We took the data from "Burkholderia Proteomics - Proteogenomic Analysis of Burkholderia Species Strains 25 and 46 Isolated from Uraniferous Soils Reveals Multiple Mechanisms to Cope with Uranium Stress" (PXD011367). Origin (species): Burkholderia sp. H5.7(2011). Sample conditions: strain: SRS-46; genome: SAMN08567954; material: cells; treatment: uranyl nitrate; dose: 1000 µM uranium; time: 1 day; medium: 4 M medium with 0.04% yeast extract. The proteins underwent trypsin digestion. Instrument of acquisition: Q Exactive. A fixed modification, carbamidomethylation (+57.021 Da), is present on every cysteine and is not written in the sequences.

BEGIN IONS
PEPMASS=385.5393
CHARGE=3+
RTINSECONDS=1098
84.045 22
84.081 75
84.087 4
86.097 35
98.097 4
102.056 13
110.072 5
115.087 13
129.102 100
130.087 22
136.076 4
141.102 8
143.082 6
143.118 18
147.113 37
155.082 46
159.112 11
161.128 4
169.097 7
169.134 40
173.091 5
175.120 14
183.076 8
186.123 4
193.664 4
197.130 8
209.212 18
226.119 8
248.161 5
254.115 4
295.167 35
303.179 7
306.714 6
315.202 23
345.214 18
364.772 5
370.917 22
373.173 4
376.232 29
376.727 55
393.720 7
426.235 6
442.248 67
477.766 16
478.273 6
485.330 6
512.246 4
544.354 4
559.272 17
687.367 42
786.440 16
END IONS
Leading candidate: EAAPVKDEPAK (firm)
Share of listed intensity explained: 55%
Bonds covered: 7 of 10
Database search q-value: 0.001
Source protein: ATP-binding protein Uup (uup, A0A8I1AS18)
Protein positions: 565-575
Observed mass: 1153.596 Da
Annotated peaks: 84.045 = immonium E-H2O, 84.081 = immonium K-NH3, 102.056 = a1, 129.102 = y1-H2O, 130.087 = y1-NH3, 147.113 = y1, 173.091 = a2, 183.076 = b2-H2O, 254.115 = b3-H2O, 295.167 = y8 3+, 315.202 = y3, 373.173 = internal KDE, 393.720 = y7 2+, 426.235 = y4-H2O, 442.248 = y8 2+, 477.766 = y9 2+, 559.272 = y5, 687.367 = y6, 786.440 = y7